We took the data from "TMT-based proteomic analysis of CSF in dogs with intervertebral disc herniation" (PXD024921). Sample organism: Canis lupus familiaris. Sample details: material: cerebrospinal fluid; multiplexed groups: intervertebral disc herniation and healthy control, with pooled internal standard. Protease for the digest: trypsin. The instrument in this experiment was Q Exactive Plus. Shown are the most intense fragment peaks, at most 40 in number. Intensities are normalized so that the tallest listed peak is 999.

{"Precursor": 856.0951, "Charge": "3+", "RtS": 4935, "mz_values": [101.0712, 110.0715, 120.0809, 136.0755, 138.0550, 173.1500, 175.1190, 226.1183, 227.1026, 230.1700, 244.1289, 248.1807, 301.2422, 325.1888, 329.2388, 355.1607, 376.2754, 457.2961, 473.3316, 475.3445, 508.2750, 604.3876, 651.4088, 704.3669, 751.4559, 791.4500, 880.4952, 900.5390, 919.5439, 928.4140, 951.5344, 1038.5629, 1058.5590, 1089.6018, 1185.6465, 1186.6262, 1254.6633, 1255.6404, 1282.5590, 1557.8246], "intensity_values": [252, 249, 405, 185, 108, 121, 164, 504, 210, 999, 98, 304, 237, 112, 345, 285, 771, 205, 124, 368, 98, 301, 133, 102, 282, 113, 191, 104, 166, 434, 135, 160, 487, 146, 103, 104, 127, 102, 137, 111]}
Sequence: IQAHYEDAPEQVFSAEFEVK(tmt)
Estimated confidence: very high, 99%
Alternative assignments: -
Modifications: a TMT 6/10/11-plex tag on K20 | Elemental formula: C114[13C]4H173N26[15N]O37 | Monoisotopic mass: 2565.2590 Da | Error: +1.7 ppm | Explained intensity: 55% | Cleavages seen: 10 of 19 | From protein: Complement C3 (C3, A0A8C0NYP3) | Precursor neutral mass: 2565.263 Da | Stretches of unproven order: I1-A8, P9-Q11
Assignments: 101.0712: Q immonium, 110.0715: H immonium, 120.0809: F immonium, 136.0755: Y immonium, 230.1700: cleaved tag, 355.1607: internal PEQ, 376.2754: y1, 475.3445: y2, 604.3876: y3, 751.4559: y4, 880.4952: y5, 928.4140: b8, 951.5344: y6, 1038.5629: y7, 1185.6465: y8, 1282.5590: b11